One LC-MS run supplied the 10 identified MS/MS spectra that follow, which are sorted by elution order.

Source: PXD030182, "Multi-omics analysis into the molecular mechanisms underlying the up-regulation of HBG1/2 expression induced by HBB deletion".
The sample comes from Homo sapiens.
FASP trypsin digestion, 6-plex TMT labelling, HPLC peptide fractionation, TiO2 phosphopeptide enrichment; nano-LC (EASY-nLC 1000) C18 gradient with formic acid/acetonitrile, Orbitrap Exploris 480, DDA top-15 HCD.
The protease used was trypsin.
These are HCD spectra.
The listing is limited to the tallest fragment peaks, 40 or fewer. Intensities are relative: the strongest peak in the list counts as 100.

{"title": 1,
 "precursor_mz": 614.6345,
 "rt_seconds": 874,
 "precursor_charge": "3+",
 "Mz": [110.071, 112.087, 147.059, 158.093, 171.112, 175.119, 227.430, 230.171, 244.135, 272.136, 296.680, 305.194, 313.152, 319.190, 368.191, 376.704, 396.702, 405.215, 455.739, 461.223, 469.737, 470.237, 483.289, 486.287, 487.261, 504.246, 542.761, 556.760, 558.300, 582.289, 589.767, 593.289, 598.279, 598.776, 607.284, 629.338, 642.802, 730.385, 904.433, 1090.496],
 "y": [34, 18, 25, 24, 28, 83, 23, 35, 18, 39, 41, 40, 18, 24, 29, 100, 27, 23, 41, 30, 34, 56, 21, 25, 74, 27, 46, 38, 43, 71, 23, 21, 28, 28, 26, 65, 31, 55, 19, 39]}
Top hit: [+229.1629]-RNHDGEC[+71.0371]TAAPTNR
Probability correct: 90%
Precursor neutral mass: 1840.882 Da
Fragment ions: 110.071 (imm. H), 112.087 (imm. R-NH3), 158.093 (y1-NH3), 175.119 (y1), 230.171 (tag ion), 244.135 (y4^2+), 272.136 (y2-NH3), 313.152 (internal PTN), 319.190 (b3^2+), 368.191 (b4-NH3^2+), 376.704 (b4^2+), 396.702 (b5-NH3^2+), 405.215 (b5^2+), 461.223 (b6-NH3^2+), 469.737 (b6^2+), 470.237 (y4-NH3), 483.289 (b2-NH3), 487.261 (y4), 556.760 (b7^2+), 558.300 (y5), 598.279 (b8-H2O^2+), 598.776 (b8-NH3^2+), 607.284 (b8^2+), 629.338 (y6), 642.802 (b9^2+), 730.385 (y7), 904.433 (y8), 1090.496 (y10)

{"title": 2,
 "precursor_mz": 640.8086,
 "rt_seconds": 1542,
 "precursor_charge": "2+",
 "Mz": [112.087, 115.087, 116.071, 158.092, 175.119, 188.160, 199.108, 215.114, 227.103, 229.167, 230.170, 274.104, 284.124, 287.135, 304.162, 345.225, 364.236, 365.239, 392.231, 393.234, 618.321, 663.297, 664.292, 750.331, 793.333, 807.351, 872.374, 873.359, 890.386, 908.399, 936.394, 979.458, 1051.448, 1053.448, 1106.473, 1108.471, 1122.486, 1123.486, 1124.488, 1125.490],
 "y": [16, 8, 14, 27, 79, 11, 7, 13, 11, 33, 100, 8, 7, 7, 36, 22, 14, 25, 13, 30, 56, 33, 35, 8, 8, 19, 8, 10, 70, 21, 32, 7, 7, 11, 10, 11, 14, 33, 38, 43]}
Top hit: [+229.1629]-GSC[+71.0371]DSGELGR
Probability correct: 90%
Precursor neutral mass: 1279.603 Da
Fragment ions: 112.087 (imm. R-NH3), 158.092 (y1-NH3), 175.119 (y1), 215.114 (y2-NH3), 230.170 (tag ion), 274.104 (internal SGE), 345.225 (y3), 618.321 (y6), 663.297 (b4), 750.331 (b5), 807.351 (b6), 908.399 (a7), 936.394 (b7)
Probably mixed in: [TMT6plex]-YPEGSSEER [z=2] - 304.162 (y2), 664.292 (y6), 793.333 (y7), 890.386 (y8), 979.458 (b7)

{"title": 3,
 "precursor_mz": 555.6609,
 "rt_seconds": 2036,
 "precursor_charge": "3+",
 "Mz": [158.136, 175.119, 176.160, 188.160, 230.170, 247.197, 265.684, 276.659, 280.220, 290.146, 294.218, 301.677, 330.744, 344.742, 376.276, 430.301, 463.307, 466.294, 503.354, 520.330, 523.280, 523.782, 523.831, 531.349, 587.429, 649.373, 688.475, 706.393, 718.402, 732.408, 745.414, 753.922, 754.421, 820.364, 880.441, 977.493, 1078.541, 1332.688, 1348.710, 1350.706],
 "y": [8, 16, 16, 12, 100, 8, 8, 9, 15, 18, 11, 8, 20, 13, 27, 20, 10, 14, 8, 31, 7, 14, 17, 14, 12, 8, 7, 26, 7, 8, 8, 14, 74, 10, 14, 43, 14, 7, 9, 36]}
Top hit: [+229.1629]-K[+229.1629]TPC[+71.0371]GEGSK[+229.1629]
Probability correct: 90%
Precursor neutral mass: 1663.961 Da
Fragment ions: 230.170 (tag ion), 294.218 (b1^2+), 344.742 (b2^2+), 376.276 (y1), 463.307 (y2), 520.330 (y3), 587.429 (b1), 649.373 (y4), 688.475 (b2), 706.393 (y5), 880.441 (y6), 977.493 (y7), 1078.541 (y8)

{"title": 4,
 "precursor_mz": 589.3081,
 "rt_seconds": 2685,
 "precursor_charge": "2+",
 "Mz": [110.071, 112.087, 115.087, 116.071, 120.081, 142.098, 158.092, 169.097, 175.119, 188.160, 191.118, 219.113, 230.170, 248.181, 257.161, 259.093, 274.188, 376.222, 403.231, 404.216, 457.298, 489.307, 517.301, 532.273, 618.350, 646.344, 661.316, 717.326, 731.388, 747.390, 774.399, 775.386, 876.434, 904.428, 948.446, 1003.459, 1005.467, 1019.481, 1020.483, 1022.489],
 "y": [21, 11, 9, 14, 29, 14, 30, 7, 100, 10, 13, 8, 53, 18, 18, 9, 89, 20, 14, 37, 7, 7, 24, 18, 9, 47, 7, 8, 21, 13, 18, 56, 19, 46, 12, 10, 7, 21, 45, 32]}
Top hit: [+229.1629]-C[+71.0371]LEEEVR
Probability correct: 90%
Precursor neutral mass: 1176.602 Da
Fragment ions: 112.087 (imm. R-NH3), 158.092 (y1-NH3), 175.119 (y1), 230.170 (tag ion), 257.161 (y2-NH3), 259.093 (internal EE), 274.188 (y2), 376.222 (a1), 403.231 (y3), 404.216 (b1), 489.307 (a2), 517.301 (b2), 532.273 (y4), 618.350 (a3), 646.344 (b3), 661.316 (y5), 747.390 (a4), 774.399 (y6), 775.386 (b4), 876.434 (a5), 904.428 (b5)

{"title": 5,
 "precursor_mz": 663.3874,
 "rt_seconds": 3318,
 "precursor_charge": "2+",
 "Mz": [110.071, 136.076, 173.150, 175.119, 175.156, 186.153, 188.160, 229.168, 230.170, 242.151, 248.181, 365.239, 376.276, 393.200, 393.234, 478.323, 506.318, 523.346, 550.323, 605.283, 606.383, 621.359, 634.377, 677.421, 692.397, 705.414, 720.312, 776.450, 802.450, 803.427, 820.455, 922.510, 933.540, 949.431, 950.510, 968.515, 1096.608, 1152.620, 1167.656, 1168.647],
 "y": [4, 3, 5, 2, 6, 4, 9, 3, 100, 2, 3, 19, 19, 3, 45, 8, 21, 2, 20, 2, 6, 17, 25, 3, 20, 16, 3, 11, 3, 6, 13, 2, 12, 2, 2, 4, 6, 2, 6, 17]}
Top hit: [+229.1629]-YIQAAC[+71.0371]K[+229.1629]
Probability correct: 90%
Precursor neutral mass: 1324.760 Da
Fragment ions: 136.076 (imm. Y), 230.170 (tag ion), 242.151 (internal IQ), 365.239 (a1), 376.276 (y1), 393.234 (b1), 478.323 (a2), 506.318 (b2), 550.323 (y2), 606.383 (a3), 621.359 (y3), 634.377 (b3), 677.421 (a4), 692.397 (y4), 705.414 (b4), 776.450 (b5), 803.427 (y5-NH3), 820.455 (y5), 933.540 (y6)

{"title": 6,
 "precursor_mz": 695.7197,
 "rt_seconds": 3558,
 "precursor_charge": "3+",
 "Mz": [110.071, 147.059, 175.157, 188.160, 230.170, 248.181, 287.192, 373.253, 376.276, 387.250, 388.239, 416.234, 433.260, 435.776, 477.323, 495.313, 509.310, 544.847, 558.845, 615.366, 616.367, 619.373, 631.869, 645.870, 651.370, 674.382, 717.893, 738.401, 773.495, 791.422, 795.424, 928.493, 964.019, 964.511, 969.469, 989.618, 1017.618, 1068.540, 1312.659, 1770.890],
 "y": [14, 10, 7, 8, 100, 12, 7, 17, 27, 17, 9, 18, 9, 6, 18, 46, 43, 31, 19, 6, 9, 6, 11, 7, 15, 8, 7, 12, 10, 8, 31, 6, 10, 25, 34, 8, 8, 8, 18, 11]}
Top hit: [+229.1629]-GEK[+229.1629]PFVC[+71.0371]GSC[+71.0371]TK[+229.1629]
Probability correct: 90%
Precursor neutral mass: 2084.137 Da
Fragment ions: 230.170 (tag ion), 287.192 (b1), 376.276 (y1), 387.250 (b3^2+), 388.239 (a2), 416.234 (b2), 435.776 (b4^2+), 477.323 (y2), 509.310 (b5^2+), 558.845 (b6^2+), 645.870 (b7^2+), 651.370 (y3), 674.382 (b8^2+), 717.893 (b9^2+), 738.401 (y4), 773.495 (b3), 795.424 (y5), 969.469 (y6), 989.618 (a5), 1017.618 (b5), 1068.540 (y7), 1312.659 (y9)

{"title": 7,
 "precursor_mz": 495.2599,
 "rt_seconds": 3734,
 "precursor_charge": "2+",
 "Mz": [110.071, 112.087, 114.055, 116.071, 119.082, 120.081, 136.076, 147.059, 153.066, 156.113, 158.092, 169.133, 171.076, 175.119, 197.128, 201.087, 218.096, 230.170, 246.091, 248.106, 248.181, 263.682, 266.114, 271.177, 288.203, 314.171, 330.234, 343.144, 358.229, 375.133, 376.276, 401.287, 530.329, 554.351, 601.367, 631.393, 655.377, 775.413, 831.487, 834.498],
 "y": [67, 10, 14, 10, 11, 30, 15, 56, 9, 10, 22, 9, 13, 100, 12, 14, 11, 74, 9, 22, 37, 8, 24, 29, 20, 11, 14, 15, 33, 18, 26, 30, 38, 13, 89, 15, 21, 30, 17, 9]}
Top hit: [+42.0106]-ATC[+71.0371]AEILR
Probability correct: 90%
Precursor neutral mass: 988.505 Da
Fragment ions: 112.087 (imm. R-NH3), 114.055 (b1), 158.092 (y1-NH3), 175.119 (y1), 271.177 (y2-NH3), 288.203 (y2), 314.171 (internal AEI), 375.133 (internal C[+71.0371]AE), 401.287 (y3), 530.329 (y4), 601.367 (y5), 775.413 (y6)

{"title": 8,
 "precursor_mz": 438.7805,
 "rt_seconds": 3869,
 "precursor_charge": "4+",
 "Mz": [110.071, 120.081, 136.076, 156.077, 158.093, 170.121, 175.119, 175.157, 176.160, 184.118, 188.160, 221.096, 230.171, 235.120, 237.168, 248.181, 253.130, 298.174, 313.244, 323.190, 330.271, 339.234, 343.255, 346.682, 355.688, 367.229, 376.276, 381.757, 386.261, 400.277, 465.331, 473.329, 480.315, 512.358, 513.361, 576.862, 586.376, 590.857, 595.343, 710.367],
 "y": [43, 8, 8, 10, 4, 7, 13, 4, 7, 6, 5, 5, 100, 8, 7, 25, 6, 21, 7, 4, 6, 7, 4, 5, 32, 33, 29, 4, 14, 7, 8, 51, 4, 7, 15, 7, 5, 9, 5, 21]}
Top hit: [TMT6plex]-HLIK[TMT6plex]AEEPK[TMT6plex]
Probability correct: 95%
Calculated monoisotopic mass: 1751.0914 Da | Precursor neutral mass: 1751.093 Da | Order taken from the database: I3-E7
Fragment ions: 110.071 (imm. H), 184.118 (b1^2+), 230.171 (tag ion), 237.168 (y2^2+), 339.234 (a1), 367.229 (b1), 376.276 (y1), 473.329 (y2), 480.315 (b2)

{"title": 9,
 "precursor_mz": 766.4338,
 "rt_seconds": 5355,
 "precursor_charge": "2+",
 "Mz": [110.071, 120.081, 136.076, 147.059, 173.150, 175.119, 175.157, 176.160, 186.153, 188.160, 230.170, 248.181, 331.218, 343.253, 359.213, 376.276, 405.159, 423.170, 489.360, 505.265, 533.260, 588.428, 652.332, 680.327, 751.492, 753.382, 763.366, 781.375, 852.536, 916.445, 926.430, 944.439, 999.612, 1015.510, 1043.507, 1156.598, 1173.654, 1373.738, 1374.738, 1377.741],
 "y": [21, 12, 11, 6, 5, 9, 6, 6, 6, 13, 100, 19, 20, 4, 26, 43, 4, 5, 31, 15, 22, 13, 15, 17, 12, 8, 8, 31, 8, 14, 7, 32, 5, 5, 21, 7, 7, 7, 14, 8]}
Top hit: [+229.1629]-EC[+71.0371]FTYVLK[+229.1629]
Probability correct: 90%
Precursor neutral mass: 1530.853 Da
Fragment ions: 120.081 (imm. F), 136.076 (imm. Y), 230.170 (tag ion), 331.218 (a1), 359.213 (b1), 376.276 (y1), 405.159 (internal C[+71.0371]FT-H2O), 423.170 (internal C[+71.0371]FT), 489.360 (y2), 505.265 (a2), 533.260 (b2), 588.428 (y3), 652.332 (a3), 680.327 (b3), 751.492 (y4), 753.382 (a4), 763.366 (b4-H2O), 781.375 (b4), 852.536 (y5), 916.445 (a5), 926.430 (b5-H2O), 944.439 (b5), 999.612 (y6), 1015.510 (a6), 1043.507 (b6), 1156.598 (b7), 1173.654 (y7)

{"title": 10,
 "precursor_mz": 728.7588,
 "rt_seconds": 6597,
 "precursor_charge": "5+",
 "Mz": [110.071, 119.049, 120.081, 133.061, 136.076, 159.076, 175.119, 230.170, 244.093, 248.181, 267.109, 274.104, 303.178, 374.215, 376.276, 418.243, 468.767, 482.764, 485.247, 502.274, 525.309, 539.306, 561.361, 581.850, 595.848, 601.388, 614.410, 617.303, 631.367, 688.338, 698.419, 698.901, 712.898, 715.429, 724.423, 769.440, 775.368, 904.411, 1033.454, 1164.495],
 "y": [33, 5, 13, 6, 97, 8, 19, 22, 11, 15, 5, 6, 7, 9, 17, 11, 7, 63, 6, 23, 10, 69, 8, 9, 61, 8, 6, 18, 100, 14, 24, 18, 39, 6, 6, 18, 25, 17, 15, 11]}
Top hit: [TMT6plex]-AFIHHELLAYLYSSADQSSLMEESADQAQR
Probability correct: 99%
Calculated monoisotopic mass: 3638.7514 Da | Precursor neutral mass: 3638.758 Da | Order taken from the database: A1-I3, Y12-L20
Fragment ions: 110.071 (imm. H), 120.081 (imm. F), 136.076 (imm. Y), 159.076 (internal SA), 175.119 (y1), 230.170 (tag ion), 244.093 (internal DQ), 267.109 (internal HE), 274.104 (internal SAD), 303.178 (y2), 374.215 (y3), 418.243 (b5^2+), 482.764 (b6^2+), 485.247 (y4-NH3), 502.274 (y4), 539.306 (b7^2+), 561.361 (b3), 595.848 (b8^2+), 617.303 (y5), 631.367 (b9^2+), 688.338 (y6), 698.419 (b4), 712.898 (b10^2+), 769.440 (b11^2+), 775.368 (y7), 904.411 (y8), 1033.454 (y9), 1164.495 (y10)